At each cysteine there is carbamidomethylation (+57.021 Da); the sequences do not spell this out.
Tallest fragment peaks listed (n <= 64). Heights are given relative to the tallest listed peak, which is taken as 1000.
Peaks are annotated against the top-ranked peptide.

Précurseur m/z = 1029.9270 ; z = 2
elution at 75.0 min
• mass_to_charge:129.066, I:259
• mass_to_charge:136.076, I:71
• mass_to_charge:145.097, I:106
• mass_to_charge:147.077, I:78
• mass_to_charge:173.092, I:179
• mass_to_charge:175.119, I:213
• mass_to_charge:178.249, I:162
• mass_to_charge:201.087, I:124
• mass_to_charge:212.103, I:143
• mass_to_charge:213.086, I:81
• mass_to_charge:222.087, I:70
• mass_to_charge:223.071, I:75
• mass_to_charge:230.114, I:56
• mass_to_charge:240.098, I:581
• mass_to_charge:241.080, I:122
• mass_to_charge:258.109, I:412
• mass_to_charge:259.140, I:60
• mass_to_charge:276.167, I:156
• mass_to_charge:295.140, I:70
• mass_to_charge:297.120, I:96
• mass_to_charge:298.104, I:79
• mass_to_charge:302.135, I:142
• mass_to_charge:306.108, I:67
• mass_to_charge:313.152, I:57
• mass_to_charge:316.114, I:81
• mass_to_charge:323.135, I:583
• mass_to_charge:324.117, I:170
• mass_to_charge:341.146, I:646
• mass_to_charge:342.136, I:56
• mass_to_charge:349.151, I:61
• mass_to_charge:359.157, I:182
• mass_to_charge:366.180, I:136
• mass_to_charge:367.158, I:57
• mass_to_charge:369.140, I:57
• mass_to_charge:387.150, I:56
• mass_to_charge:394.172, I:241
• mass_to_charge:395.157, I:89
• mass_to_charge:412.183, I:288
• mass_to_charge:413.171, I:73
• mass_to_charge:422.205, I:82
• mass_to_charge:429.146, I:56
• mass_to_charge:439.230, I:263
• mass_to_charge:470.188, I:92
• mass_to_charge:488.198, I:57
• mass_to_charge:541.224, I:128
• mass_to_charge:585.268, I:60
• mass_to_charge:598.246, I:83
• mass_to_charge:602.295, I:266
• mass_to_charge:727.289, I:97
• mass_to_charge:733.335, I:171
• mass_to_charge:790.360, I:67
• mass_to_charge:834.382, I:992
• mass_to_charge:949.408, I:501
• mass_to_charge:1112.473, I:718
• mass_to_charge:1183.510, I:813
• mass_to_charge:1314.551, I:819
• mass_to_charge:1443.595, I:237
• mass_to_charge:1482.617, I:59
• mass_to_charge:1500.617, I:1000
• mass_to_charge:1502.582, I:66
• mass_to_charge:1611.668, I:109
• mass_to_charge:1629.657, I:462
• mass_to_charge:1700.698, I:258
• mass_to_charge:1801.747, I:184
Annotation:
175.119 y1
276.167 y2
439.230 y3
602.295 y4
733.335 y5
834.382 y6
949.408 y7
1112.473 y8
1183.510 y9
1314.551 y10
1443.595 y11
1500.617 y12
1629.657 y13
1700.698 y14
1801.747 y15
258.109 b2
359.157 b3
259.140 y2-NH3
422.205 y3-NH3
585.268 y4-NH3
1482.617 y12-H2O
240.098 b2-H2O
241.080 b2-NH3
341.146 b3-H2O
412.183 b4-H2O
413.171 b4-NH3
541.224 b5-H2O
598.246 b6-H2O
727.289 b7-H2O
230.114 a2
145.097 int(TA-CO)
173.092 int(TA)
201.087 int(AE)
298.104 int(EGE-H2O)
302.135 int(TAE)
316.114 int(EGE)
387.150 int(AEGE)
136.076 imm. Y
Shortlist: {"EQTAEGEMAYDTMYYTR": "very strong"}
Chemical formula: C87H127N21O33S2
Calculated monoisotopic mass: 2057.8347 Da
Precursor mass error: +2.3 ppm
Cleavages seen: 15 of 16
Measured neutral mass: 2057.839 Da
Residues whose order the peaks leave open: E1-Q2

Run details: Species sampled: Moorella thermoacetica ATCC 39073. Sample details: strain: ATCC 39073. The sample was digested using trypsin. Mass spectrometer: Orbitrap Fusion Lumos. Fragmentation method: HCD.